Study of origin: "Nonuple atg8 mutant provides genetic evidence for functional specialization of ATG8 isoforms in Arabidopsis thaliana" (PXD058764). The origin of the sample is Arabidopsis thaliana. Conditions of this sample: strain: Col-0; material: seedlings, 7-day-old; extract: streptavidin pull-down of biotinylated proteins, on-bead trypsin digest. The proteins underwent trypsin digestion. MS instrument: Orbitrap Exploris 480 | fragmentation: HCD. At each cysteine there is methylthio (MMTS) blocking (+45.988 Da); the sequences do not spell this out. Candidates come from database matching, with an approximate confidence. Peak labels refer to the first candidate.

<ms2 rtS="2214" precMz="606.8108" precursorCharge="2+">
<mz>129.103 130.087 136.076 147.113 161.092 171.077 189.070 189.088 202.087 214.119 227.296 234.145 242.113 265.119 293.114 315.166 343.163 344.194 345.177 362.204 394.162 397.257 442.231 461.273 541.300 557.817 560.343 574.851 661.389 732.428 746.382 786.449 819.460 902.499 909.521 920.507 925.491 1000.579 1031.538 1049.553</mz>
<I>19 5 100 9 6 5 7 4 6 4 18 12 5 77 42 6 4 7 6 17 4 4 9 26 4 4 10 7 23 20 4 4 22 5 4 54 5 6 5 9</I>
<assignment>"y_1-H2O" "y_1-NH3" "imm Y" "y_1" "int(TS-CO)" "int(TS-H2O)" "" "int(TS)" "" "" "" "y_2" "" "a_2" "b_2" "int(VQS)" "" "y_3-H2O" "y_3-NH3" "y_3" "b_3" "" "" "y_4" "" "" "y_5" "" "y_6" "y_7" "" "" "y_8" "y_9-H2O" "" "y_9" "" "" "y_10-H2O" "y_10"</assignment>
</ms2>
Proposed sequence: YETSATVVQSK
ID confidence: 99%
Other possibilities: none found
Mods: none | Calculated monoisotopic mass: 1211.6034 Da | Error: +3.0 ppm | Backbone bonds with an ion: 10 of 10 | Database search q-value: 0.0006 | Neutral mass: 1211.607 Da | Stretches of unproven order: none